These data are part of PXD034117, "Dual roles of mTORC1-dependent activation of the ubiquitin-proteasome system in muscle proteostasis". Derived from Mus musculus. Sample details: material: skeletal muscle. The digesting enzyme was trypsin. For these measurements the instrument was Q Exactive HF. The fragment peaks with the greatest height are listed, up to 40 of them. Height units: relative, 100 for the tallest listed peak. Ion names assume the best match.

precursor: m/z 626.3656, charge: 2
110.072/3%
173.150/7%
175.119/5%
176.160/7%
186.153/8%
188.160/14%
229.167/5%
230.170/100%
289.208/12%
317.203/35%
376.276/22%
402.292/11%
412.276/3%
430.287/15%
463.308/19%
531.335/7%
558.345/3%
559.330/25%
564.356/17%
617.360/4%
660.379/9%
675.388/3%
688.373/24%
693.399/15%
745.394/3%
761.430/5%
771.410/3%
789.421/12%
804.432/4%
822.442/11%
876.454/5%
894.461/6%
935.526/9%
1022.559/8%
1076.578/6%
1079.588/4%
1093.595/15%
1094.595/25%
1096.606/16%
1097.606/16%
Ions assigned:
376.276	y1 +K(+229.16)
463.308	y2 +S
564.356	y3 +T
693.399	y4 +E
822.442	y5 +E
935.526	y6 +L
317.203	b1 +(+229.16)-S
430.287	b2 +L
559.330	b3 +E
688.373	b4 +E
789.421	b5 +T
876.454	b6 +S
675.388	y4-H2O
804.432	y5-H2O
412.276	b2-H2O
771.410	b5-H2O
289.208	a1
402.292	a2
531.335	a3
660.379	a4
761.430	a5
617.360	precursor-H2O^2
230.170	tag ion
Best match: (+229.16)-SLEETSK(+229.16), probability 99%
Matched intensity: 71%
Cleavages seen: 6 of 6
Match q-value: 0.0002
Taxon: Mus musculus
Residues the ladder does not order: none